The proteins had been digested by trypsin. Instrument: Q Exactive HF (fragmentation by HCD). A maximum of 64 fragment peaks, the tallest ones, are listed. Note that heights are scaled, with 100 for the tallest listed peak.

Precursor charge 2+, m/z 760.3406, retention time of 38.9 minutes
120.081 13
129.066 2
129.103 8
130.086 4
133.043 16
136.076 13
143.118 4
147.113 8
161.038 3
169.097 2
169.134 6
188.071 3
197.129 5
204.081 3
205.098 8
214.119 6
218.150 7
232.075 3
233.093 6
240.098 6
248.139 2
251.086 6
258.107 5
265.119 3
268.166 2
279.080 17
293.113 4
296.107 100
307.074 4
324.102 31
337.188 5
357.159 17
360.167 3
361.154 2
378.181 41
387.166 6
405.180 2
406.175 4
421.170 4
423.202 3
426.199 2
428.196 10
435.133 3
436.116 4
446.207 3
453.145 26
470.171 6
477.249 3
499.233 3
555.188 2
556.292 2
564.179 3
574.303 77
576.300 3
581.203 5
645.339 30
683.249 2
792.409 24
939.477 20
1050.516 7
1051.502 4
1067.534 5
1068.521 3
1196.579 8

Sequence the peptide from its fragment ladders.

Since the precursor at m/z 760.3406 has charge 2+, its neutral mass is 1518.667 Da.

y ions: C-terminus first, starting mass water plus a proton (19.018):
y1 147.113: +128.095 = K
y2 218.150: +71.037 = A
y3 378.181: +160.031 = C(+57.02)
y4 477.249: +99.068 = V
y5 574.303: +97.054 = P
y6 645.339: +71.036 = A
y7 792.409: +147.070 = F
y8 939.477: +147.068 = F
y9 1067.534: +128.057 = Q
y10 1196.579: +129.045 = E
Spacing between the final y ion and MH+: 323.09 = perhaps C(+57.02) + Y (order unknown)

Series: b; read from: N-terminus; start: a proton (1.007):
b2 324.102: +323.095 = perhaps C(+57.02) + Y (order unknown)
b3 453.145: +129.043 = E
b4 581.203: +128.058 = Q

These steps get as far as {323.095}EQFFAPVC(cam)AK, leaving the gaps open.

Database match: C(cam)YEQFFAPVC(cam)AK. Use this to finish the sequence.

C(cam)Y weighs 323.094, for the gap of 323.095.
The peptide's calculated mass is 1518.664 Da.

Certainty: 0.99
Peak identities: 147.113 is y1, 218.150 is y2, 378.181 is y3, 477.249 is y4, 574.303 is y5, 645.339 is y6, 792.409 is y7, 939.477 is y8, 1067.534 is y9, 1196.579 is y10, 324.102 is b2, 453.145 is b3, 581.203 is b4, 129.103 is y1-H2O, 130.086 is y1-NH3, 360.167 is y3-H2O, 361.154 is y3-NH3, 1050.516 is y9-NH3, 435.133 is b3-H2O, 564.179 is b4-NH3, 133.043 is a1, 296.107 is a2, 169.097 is int. AP, 169.134 is int. PV-CO, 197.129 is int. PV, 204.081 is int. C(cam)A-CO, 232.075 is int. C(cam)A, 240.098 is int. EQ-H2O, 258.107 is int. EQ, 265.119 is int. YE-CO, 268.166 is int. APV, 293.113 is int. YE, 357.159 is int. PVC(cam), 387.166 is int. EQF-H2O, 405.180 is int. EQF, 421.170 is int. YEQ, 423.202 is int. QFF, 428.196 is int. APVC(cam), 120.081 is immonium F, 136.076 is immonium Y